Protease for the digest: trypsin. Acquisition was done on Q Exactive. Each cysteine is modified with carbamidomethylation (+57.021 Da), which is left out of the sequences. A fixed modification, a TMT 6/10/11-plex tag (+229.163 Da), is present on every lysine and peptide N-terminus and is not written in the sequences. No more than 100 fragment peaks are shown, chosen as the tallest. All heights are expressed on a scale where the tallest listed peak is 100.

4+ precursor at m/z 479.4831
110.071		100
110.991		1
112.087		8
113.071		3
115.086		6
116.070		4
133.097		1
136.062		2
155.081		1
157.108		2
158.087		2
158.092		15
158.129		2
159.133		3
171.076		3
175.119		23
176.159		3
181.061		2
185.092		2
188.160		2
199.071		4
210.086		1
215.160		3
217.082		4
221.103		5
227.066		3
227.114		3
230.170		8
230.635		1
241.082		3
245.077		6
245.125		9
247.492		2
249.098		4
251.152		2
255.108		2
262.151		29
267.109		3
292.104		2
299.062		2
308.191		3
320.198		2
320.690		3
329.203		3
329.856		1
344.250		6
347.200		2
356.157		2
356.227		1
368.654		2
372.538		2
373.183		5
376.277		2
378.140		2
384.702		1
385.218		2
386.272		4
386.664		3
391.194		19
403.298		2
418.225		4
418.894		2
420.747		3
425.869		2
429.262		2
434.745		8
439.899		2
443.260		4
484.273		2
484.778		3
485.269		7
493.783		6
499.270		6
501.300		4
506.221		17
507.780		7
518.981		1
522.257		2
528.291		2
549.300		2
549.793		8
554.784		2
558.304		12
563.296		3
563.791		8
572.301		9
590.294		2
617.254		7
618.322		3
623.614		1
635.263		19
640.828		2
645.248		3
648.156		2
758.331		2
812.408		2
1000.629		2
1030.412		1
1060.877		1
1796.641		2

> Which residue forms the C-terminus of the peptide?
Arginine, symbol R.

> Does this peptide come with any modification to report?
None.

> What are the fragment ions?
175.119 is y1 +R, 262.151 is y2 +S, 391.194 is y3 +E, 506.221 is y4 +D, 635.263 is y5 +E, 386.664 is y6^2 +H, 1030.412 is y8 +EE, 386.272 is b1 +R, 501.300 is b2 +D, 251.152 is b2^2, 329.203 is b3^2 +R, 443.260 is b5^2 +VE, 507.780 is b6^2 +E, 572.301 is b7^2 +E, 640.828 is b8^2 +H, 157.108 is y1-H2O, 158.092 is y1-NH3, 245.125 is y2-NH3, 373.183 is y3-H2O, 617.254 is y5-H2O, 484.273 is b2-NH3, 320.198 is b3-H2O^2, 320.690 is b3-NH3^2, 434.745 is b5-NH3^2, 499.270 is b6-NH3^2, 563.296 is b7-H2O^2, 563.791 is b7-NH3^2, 199.071 is int ES-H2O, 217.082 is int ES, 227.066 is int ED-H2O, 245.077 is int ED, 249.098 is int EH-H2O, 267.109 is int EH, 385.218 is int RVE, 110.071 is imm. H, 112.087 is imm. R-NH3, 230.170 is whole tag

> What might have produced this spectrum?
* RDRVEEEHEDESR - 0.99

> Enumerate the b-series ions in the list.
b1, b2, b3, b5, b6, b7 and b8.